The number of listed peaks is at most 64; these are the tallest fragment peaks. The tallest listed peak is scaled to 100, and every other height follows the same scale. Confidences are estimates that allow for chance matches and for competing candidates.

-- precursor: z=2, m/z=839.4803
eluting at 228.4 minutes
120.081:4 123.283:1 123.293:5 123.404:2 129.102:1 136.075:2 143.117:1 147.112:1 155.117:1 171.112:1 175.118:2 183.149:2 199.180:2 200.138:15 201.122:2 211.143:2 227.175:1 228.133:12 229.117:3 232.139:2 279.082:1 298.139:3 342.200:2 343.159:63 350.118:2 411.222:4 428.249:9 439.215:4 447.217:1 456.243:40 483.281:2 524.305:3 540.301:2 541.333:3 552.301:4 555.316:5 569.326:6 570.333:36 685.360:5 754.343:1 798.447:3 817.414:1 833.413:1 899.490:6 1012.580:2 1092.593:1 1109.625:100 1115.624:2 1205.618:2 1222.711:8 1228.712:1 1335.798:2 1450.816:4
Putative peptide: [Carbamidomethyl]-GIDLLPLTIDPLQGR 65%; alternatively anything else 35%
Ions assigned: {"y1": 175.118, "y2": 232.139, "y5": 570.333, "y6": 685.360, "y7": 798.447, "y8": 899.490, "y9": 1012.580, "y10": 1109.625, "y10^2": 555.316, "y11": 1222.711, "y12": 1335.798, "y13": 1450.816, "b2": 228.133, "b3": 343.159, "b4": 456.243, "b5": 569.326, "y10-NH3": 1092.593, "a2": 200.138, "a4": 428.249, "a5": 541.333, "internal LP-CO": 183.149, "internal LL-CO": 199.180, "internal ID-CO": 201.122, "internal LP": 211.143, "internal LL": 227.175, "internal ID": 229.117, "internal IDL": 342.200, "internal PLTID": 540.301}

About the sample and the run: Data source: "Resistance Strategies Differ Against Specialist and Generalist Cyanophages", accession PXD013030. Sample conditions: organism: Synechococcus; treatment: cyanophage infection. Digested with trypsin. The instrument was Q Exactive, and the fragmentation method was HCD.